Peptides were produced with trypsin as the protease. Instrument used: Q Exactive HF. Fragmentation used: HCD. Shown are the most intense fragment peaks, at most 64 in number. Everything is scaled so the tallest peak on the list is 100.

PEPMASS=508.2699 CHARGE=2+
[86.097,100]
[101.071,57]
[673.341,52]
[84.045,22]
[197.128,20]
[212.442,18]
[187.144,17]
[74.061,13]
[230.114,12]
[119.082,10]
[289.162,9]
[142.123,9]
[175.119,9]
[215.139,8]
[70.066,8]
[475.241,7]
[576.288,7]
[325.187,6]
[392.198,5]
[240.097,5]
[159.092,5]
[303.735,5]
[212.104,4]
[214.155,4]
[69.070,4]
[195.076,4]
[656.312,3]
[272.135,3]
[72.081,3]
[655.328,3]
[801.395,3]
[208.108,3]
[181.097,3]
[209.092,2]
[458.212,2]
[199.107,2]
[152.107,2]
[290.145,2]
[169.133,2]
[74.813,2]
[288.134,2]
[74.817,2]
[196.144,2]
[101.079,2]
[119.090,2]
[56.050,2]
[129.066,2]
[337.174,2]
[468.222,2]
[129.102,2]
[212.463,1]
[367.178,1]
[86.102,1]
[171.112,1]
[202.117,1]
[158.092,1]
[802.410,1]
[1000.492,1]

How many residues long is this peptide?
Residue count: 8.

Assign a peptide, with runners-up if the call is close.
ITQPTWNR - 99%

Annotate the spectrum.
70.07	imm. P
74.06	imm. T
84.05	imm. Q-NH3
86.10	imm. L/I
101.07	imm. Q
158.09	y1-NH3
159.09	imm. W
171.11	int PT-CO
175.12	y1
181.10	int PT-H2O
187.14	a2
197.13	b2-H2O
199.11	int PT
202.12	int TQ-CO
212.10	int TQ-H2O
215.14	b2
230.11	int TQ
272.14	y2-NH3
288.13	int TW
289.16	y2
325.19	b3-H2O
337.17	y5^2
392.20	y6-H2O^2
458.21	y3-NH3
475.24	y3
576.29	y4
655.33	y5-H2O
656.31	y5-NH3
673.34	y5
801.40	y6

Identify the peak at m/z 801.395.
m/z 801.395 is due to y6, that is, the last 6 residues (QPTWNR), charge 1+.